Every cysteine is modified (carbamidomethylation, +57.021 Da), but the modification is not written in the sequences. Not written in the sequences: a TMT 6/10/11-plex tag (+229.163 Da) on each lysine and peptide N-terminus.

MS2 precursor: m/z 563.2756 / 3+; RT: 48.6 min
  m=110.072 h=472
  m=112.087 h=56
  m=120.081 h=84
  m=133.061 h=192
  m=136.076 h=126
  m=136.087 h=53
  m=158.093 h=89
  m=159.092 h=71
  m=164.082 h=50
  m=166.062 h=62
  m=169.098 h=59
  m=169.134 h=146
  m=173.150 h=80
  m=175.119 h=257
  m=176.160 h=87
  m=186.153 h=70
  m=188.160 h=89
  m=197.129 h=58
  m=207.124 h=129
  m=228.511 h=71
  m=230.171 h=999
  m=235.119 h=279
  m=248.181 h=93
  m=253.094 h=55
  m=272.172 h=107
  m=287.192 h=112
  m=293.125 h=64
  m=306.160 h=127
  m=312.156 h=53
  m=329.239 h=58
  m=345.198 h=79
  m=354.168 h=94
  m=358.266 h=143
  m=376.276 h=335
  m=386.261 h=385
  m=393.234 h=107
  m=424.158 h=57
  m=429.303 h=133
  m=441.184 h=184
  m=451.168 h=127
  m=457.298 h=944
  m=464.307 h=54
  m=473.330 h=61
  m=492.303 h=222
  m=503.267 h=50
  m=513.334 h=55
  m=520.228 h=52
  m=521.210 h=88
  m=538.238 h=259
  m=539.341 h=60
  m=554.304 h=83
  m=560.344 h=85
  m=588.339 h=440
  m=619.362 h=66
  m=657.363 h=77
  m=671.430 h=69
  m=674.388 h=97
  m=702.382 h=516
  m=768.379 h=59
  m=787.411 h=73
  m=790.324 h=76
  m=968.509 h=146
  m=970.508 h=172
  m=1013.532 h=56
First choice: GVAMNPVDHPHGGGN - 0.99
Modifications: only the fixed ones; Molecular formula: C68[13C]4H111N22[15N]O22S; Mass error: -2.9 ppm; Intensity explained: 61%; Protein match: Large ribosomal subunit protein uL2B (RPL2B, P0CX46); Species: Saccharomyces cerevisiae; Neutral mass: 1686.805 Da; Stretches of unproven order: P6-V7, H11-G14
Peak labels: 230.171 intact tag; 457.298 b3+; 702.382 b5+; 110.072 immonium H; 588.339 b4+; 386.261 b2+; 235.119 int HP; 538.238 y6+; 133.061 y1+; 441.184 y5+; 169.134 int PV-CO; 358.266 a2+; 429.303 a3+; 207.124 int HP-CO; 287.192 b1+; 674.388 a5+; 521.210 y6-NH3+; 560.344 a4+; 790.324 y8+; 197.129 int PV; 424.158 y5-NH3+; 1013.532 b8+; 253.094 int DH; 312.156 int PVD

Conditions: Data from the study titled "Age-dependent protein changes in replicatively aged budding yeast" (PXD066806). The sample is from Saccharomyces cerevisiae. Conditions of this sample: strain: BY4743 (diploid); material: isolated nuclei. For digestion, trypsin was used. MS used: Q Exactive.